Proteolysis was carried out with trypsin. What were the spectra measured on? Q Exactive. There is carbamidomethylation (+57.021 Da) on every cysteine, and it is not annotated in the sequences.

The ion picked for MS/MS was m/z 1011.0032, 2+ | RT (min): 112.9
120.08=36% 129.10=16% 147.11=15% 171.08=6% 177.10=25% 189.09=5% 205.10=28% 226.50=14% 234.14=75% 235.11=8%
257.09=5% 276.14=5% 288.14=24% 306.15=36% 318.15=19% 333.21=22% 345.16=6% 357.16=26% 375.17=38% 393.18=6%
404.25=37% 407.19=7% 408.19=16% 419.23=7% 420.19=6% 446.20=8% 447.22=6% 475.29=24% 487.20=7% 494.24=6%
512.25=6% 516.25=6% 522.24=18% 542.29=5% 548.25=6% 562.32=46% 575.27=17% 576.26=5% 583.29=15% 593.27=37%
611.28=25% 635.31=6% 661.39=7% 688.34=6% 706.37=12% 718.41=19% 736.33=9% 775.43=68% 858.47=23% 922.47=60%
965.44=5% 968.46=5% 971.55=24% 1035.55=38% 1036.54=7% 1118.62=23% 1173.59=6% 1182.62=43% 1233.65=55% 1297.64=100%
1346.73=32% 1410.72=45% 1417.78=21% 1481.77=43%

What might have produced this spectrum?
GFTSFAIDFLM(+15.99)GGVSAAVSK (0.99)

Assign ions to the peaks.
147.11 y1; 234.14 y2; 333.21 y3; 404.25 y4; 475.29 y5; 562.32 y6; 661.39 y7; 718.41 y8; 775.43 y9; 922.47 y10; 1035.55 y11; 1182.62 y12; 1297.64 y13; 1410.72 y14; 1481.77 y15; 205.10 b2; 306.15 b3; 393.18 b4; 611.28 b6; 129.10 y1-H2O; 858.47 y10-CH4SO; 971.55 y11-CH4SO; 1118.62 y12-CH4SO; 1233.65 y13-CH4SO; 1346.73 y14-CH4SO; 1417.78 y15-CH4SO; 288.14 b3-H2O; 375.17 b4-H2O; 522.24 b5-H2O; 593.27 b6-H2O; 968.46 b9-H2O; 177.10 a2; 583.29 a6; 171.08 internal TS-H2O; 189.09 internal TS; 235.11 internal SF; 318.15 internal LM(+15.99)G; 407.19 internal TSFA; 408.19 internal FLM(+15.99); 419.23 internal SFAI; 447.22 internal FAID; 120.08 F immonium

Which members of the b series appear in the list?
b2, b3, b4 and b6.

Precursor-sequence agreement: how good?
The theoretical m/z is 1011.0061, which gives an error of -2.8 ppm.

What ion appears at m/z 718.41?
The ion y8 accounts for m/z 718.41: the last 8 residues (GVSAAVSK), charge 1+.

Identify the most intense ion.
m/z 1297.64 corresponds to y13, i.e. the last 13 residues (DFLMGGVSAAVSK), charge 1+.